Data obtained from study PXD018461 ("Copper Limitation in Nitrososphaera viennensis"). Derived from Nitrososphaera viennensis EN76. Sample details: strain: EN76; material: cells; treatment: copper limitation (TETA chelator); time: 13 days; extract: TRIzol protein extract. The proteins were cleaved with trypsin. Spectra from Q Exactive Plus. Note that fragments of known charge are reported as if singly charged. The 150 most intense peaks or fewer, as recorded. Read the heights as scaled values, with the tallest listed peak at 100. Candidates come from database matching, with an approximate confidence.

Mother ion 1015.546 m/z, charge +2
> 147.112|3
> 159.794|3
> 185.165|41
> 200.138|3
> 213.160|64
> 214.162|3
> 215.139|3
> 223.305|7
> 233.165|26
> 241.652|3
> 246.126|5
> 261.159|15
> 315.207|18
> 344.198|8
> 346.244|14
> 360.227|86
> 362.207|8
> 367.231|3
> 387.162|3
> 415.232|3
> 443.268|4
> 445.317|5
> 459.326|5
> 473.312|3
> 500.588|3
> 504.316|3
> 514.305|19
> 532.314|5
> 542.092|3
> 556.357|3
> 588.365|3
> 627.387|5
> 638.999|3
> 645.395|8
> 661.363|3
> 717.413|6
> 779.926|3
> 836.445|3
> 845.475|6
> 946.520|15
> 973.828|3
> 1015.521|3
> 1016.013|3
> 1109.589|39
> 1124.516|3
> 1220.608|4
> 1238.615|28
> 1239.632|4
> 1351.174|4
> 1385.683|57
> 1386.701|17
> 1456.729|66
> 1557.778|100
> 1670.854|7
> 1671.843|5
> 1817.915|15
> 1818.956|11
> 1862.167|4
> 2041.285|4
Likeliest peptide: VIFITAFEYTQEEIAKK (0.99)
Calculated mass: 2029.0772 Da | Explained intensity: 81% | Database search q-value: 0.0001 | Protein: Putative signal transduction response regulator, receiver domain (NVIE_0132, A0A060HFD6) | Location: 219-235 | Protein's organism: Nitrososphaera viennensis | Stretches of unproven order: V1-I2, A15-K16
Labelled peaks:
147.112,y1
346.244,y3
459.326,y4
588.365,y5
717.413,y6
845.475,y7
946.520,y8
1109.589,y9
1238.615,y10
1385.683,y11
1456.729,y12
1557.778,y13
1670.854,y14
1817.915,y15
213.160,b2
360.227,b3
473.312,b4
645.395,b6
1220.608,y10-H2O
556.357,b5-H2O
627.387,b6-H2O
185.165,a2
445.317,a4
200.138,internal AK
215.139,internal IT
233.165,internal IF-CO
261.159,internal IF
344.198,internal FIT-H2O
362.207,internal FIT
214.162,b2 isotope